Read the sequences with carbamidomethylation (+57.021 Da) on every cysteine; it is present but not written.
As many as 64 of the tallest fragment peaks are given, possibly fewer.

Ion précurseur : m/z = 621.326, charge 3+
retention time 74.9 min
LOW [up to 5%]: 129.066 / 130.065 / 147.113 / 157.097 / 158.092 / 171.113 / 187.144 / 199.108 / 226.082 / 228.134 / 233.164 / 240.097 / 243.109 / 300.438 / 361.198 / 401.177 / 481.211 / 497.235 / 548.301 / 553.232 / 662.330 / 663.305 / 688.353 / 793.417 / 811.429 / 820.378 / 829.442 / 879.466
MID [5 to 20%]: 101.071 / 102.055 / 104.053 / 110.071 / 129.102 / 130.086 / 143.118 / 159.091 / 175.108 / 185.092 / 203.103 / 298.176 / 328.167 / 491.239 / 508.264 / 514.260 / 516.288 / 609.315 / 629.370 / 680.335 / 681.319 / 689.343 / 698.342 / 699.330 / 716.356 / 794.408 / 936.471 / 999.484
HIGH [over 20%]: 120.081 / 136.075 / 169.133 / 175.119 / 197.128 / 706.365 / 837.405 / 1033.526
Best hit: TTITNQGLPVMPTFWR (confidence 0.99)
Mods: none
Molecular formula: C85H132N22O23S
Monoisotopic mass: 1860.9556 Da
Matched intensity: 76%
Cleavages seen: 10 of 15
Source protein: Myb-binding protein 1A (Mybbp1a, Q7TPV4)
Residues: 376-391
Measured neutral mass: 1860.956 Da
Termini: one end was not made by the enzyme
What each peak is:
mz,ion
101.071,Imm-Q
104.053,Imm-M
120.081,Imm-F
143.118,internal GL-CO
158.092,y(1)-NH3
159.091,Imm-W
169.133,internal PV-CO
171.113,internal GL
175.108,a(2)
175.119,y(1)
185.092,b(2)-H2O
197.128,internal PV
199.108,internal PT
203.103,b(2)
243.109,internal NQ
298.176,b(3)-H2O
328.167,internal PVM
361.198,y(2)
401.177,internal TNQG
491.239,y(3)-NH3
508.264,y(3)
609.315,y(4)
688.353,y(5)-H2O
689.343,y(5)-NH3
698.342,b(7)-H2O
699.330,b(7)-NH3
706.365,y(5)
716.356,b(7)
811.429,b(8)-H2O
820.378,y(6)-NH3
829.442,b(8)
837.405,y(6)
936.471,y(7)
1033.526,y(8)

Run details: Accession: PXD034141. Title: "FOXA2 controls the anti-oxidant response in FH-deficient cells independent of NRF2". Species of origin: Mus musculus. The proteins were cleaved with trypsin. Which instrument and fragmentation? Q Exactive HF and HCD.